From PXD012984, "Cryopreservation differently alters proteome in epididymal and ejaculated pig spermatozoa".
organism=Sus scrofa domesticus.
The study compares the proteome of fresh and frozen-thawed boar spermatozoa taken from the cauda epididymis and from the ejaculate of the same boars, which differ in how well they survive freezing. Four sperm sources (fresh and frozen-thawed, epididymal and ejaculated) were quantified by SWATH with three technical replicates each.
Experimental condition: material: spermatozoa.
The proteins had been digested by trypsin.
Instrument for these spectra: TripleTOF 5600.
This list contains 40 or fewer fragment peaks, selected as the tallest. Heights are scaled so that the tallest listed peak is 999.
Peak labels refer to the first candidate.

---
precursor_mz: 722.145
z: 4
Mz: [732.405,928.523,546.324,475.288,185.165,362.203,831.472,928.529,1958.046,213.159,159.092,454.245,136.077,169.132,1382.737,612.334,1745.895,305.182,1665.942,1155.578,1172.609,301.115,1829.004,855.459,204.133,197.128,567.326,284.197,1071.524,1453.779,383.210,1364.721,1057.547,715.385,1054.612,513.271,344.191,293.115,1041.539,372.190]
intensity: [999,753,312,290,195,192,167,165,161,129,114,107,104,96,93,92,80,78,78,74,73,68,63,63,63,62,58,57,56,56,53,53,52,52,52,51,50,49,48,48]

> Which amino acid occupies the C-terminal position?
Lysine, K.

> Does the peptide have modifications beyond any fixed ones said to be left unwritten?
No modifications to list.

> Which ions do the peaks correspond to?
204.133 → y2
305.182 → y3
362.203 → y4
475.288 → y5
546.324 → y6
732.405 → y7
831.472 → y8
928.523 → y9
213.159 → b2
284.197 → b3
513.271 → b5
612.334 → b6
855.459 → b8
1041.539 → b9
1155.578 → b10
1382.737 → b12
1665.942 → b15
1829.004 → b16
1958.046 → b17
344.191 → y4-H2O
715.385 → y7-NH3
1364.721 → b12-H2O
185.165 → a2
169.132 → internal PV-CO
197.128 → internal PV
293.115 → internal YE
301.115 → internal ADN
383.210 → internal PVW
454.245 → internal PVWA
567.326 → internal PVWAI
136.077 → imm. Y
159.092 → imm. W

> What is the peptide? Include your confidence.
1. VIADNVKDWNKVVLAYEPVWAIGTGK	confident, 99%

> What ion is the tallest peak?
The peak at m/z 732.405 is the ion y7, which here means the last 7 residues (WAIGTGK), charge 1+.

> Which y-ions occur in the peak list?
y2, y3, y4, y5, y6, y7, y8 and y9.

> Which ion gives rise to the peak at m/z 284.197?
The annotation at m/z 284.197 is b3, which stands for the first 3 residues (VIA), charge 1+.

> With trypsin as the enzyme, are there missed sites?
2, namely after K7 and K11.